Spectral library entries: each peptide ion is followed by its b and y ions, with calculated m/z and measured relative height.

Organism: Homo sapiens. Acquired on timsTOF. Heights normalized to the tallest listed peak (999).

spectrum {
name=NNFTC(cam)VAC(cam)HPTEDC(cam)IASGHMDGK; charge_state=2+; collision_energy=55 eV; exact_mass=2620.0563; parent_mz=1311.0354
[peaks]
450.202(636) y4
644.282(143) y6
731.314(571) y7
807.345(558) b7
1104.435(246) b9
1201.488(532) b10
1302.535(999) b11
1517.636(272) y14
}

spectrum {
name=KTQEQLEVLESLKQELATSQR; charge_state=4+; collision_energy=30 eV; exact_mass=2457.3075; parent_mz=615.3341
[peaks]
303.178(639) y2
364.701(655) b6²⁺
487.251(115) b4
491.257(221) y4
562.294(270) y5
615.310(999) b5
630.849(565) y11²⁺
675.378(442) y6
695.370(467) y12²⁺
728.394(164) b6
751.912(614) y13²⁺
801.446(295) y14²⁺
804.421(573) y7
857.436(410) b7
865.968(532) y15²⁺
956.505(835) b8
1060.575(590) y9
1069.589(328) b9
}

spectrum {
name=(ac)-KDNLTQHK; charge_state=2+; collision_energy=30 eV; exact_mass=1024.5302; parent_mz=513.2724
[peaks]
284.172(962) y2
286.140(807) b2
400.183(503) b3
412.230(873) y3
513.267(703) b4
513.278(999) y4
614.314(422) b5
626.362(518) y5
}

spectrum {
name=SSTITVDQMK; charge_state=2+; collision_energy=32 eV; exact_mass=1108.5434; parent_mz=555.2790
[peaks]
278.153(999) y2
406.212(550) y3
490.251(283) b5
521.239(748) y4
620.307(379) y5
704.346(235) b7
721.355(711) y6
834.439(310) y7
935.487(331) y8
1022.519(315) y9
}

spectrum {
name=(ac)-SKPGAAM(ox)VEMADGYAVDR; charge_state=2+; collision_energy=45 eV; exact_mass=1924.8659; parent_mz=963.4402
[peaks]
460.251(340) y4
680.336(999) y6
701.329(482) b7
795.363(468) y7
997.441(319) y9
1126.483(475) y10
1225.552(397) y11
}

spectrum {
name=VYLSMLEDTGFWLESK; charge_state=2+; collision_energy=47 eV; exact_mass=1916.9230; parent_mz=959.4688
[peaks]
363.187(333) y3
476.271(184) y4
594.296(999) b5
662.351(396) y5
866.441(161) y7
1082.515(339) y9
1211.558(195) y10
1324.642(241) y11
}

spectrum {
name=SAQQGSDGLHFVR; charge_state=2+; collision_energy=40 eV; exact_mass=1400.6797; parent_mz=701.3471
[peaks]
274.187(999) y2
415.194(398) b4
421.256(788) y3
472.215(234) b5
558.315(460) y4
671.399(148) y5
728.420(624) y6
843.447(273) y7
930.479(585) y8
981.438(476) b10
987.501(609) y9
1115.559(617) y10
}

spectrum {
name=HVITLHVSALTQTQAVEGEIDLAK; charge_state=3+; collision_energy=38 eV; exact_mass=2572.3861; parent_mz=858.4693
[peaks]
331.234(314) y3
350.219(456) b3
400.742(512) b7²⁺
444.259(469) b8²⁺
446.261(117) y4
451.266(438) b4
479.777(592) b9²⁺
536.319(512) b10²⁺
559.345(308) y5
564.350(537) b5
586.812(931) y11²⁺
586.843(611) b11²⁺
637.335(654) y12²⁺
650.872(321) b12²⁺
688.388(561) y6
701.396(136) b13²⁺
701.409(487) b6
745.409(321) y7
765.425(771) b14²⁺
800.478(222) b7
800.944(999) b15²⁺
808.430(524) y15²⁺
850.478(703) b16²⁺
874.452(561) y8
887.510(456) b8
914.999(413) b17²⁺
936.999(561) y18²⁺
973.520(308) y9
1008.031(321) b19²⁺
1044.557(542) y10
1071.631(419) b10
1122.087(407) b21²⁺
1169.137(216) y22²⁺
1172.616(197) y11
1172.679(240) b11
1178.629(537) b22²⁺
1273.663(222) y12
1401.785(475) b13
}

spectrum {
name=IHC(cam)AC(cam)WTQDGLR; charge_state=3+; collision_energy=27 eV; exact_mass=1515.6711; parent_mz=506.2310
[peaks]
345.224(884) y3
411.181(743) b3
460.251(999) y4
588.310(243) y5
642.249(628) b5
689.358(999) y6
828.328(371) b6
}

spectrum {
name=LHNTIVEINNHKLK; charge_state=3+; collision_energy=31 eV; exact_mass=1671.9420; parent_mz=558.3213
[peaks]
466.241(379) b4
498.285(327) y8²⁺
547.819(999) y9²⁺
579.325(643) b5
604.362(281) y10²⁺
678.393(511) b6
995.563(247) y8
1094.632(511) y9
}

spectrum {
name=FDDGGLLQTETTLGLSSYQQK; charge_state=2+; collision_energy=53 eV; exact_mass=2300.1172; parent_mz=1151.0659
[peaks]
605.257(937) b6
718.341(737) b7
846.399(999) b8
853.441(137) y7
910.463(599) y8
}

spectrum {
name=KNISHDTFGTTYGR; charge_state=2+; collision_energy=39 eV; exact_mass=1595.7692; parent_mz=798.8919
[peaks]
356.229(888) b3
443.261(370) b4
496.251(444) y4
580.320(583) b5
597.299(389) y5
654.321(518) y6
695.347(453) b6
801.389(500) y7
902.437(999) y8
1017.464(453) y9
1154.522(407) y10
1241.555(111) y11
}